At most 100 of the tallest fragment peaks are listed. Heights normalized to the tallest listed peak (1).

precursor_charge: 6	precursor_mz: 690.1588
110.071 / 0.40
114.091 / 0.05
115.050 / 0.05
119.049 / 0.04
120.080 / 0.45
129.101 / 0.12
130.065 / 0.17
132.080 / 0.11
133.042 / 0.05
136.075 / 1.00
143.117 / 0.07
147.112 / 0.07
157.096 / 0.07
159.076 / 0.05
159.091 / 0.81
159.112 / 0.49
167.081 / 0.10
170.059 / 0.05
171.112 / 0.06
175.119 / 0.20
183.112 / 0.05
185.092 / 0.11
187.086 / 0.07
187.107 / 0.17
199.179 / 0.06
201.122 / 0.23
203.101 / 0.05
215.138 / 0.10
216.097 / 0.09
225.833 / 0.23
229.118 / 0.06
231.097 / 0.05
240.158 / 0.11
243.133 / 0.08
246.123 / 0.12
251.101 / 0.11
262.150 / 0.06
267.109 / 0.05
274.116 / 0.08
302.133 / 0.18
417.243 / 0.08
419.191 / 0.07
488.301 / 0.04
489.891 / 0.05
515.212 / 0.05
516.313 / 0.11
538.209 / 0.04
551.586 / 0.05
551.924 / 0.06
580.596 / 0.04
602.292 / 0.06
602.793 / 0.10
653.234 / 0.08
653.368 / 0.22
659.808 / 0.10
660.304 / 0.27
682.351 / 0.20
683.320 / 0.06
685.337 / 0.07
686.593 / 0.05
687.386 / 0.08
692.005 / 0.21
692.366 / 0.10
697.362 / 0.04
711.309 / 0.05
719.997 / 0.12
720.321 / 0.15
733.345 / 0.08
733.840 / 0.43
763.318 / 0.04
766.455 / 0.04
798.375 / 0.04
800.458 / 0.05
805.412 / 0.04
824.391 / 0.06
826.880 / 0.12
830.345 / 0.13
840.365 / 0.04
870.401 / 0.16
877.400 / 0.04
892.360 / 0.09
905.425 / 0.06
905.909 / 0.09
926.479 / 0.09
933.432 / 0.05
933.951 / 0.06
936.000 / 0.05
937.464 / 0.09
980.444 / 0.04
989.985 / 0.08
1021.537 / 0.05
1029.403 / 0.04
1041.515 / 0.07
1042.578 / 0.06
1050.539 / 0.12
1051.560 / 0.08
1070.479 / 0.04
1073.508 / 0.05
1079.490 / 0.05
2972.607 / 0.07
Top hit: SVDLGEDNVTEQTNHIIIPSYASWFDYN[Deamidated]C[Carbamidomethyl]IHVIER - very strong, 98%
Mods: deamidation on N28 and carbamidomethylation on C29
Formula: C183H271N47O61S
Error: -4.3 ppm
Intensity explained: 67%
Source protein: SWI/SNF complex subunit SMARCC1 (SMARCC1, Q92922)
Location: 434-468
Species: Homo sapiens
Residues whose order the peaks leave open: S1-V2, L4-N8, V9-I17, P19-Y21, I33-E34
Peak assignments: Imm-H at 110.07; Imm-F at 120.08; Imm-C(cam) at 133.04; Imm-Y at 136.08; int. LG-CO at 143.12; int. PS-CO at 157.10; int. AS at 159.08; Imm-W at 159.09; a2 at 159.11; int. PS-H2O at 167.08; int. LG at 171.11; y1 at 175.12; int. VT-H2O at 183.11; int. PS at 185.09; b2 at 187.11; int. VT at 201.12; int. TE-CO at 203.10; int. IE-CO at 215.14; int. TN at 216.10; int. DL at 229.12; int. TE at 231.10; int. IE at 243.13; int. SW-CO at 246.12; int. SY at 251.10; int. SW at 274.12; b3 at 302.13; y3 at 417.24; int. PSYA at 419.19; y4 at 516.31; y12+++ at 551.59; y12+++ isotope at 551.92; y13+++ at 580.60; y9++ at 602.79; y5 at 653.37; y10++ at 660.30; y17+++ at 720.00; y11++ at 733.84; y6 at 766.46; y12++ at 826.88; b8 at 830.35; y13++ at 870.40; y14++ at 905.91; y7 at 926.48; b17++ at 933.43; b18++ at 989.99; y8 at 1041.52; y17-H2O++ at 1070.48; b20-NH3++ at 1073.51; y17++ at 1079.49

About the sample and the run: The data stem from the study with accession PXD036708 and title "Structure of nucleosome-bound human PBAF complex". The material is from Homo sapiens. The sample: strain: Expi293F; material: purified recombinant PBAF complex bound to acetylated nucleosome; treatment: DSS cross-linking with ADP-BeF3. Enzymatic digestion was performed using trypsin. The mass spectrometer used was Q Exactive, with HCD as the fragmentation method.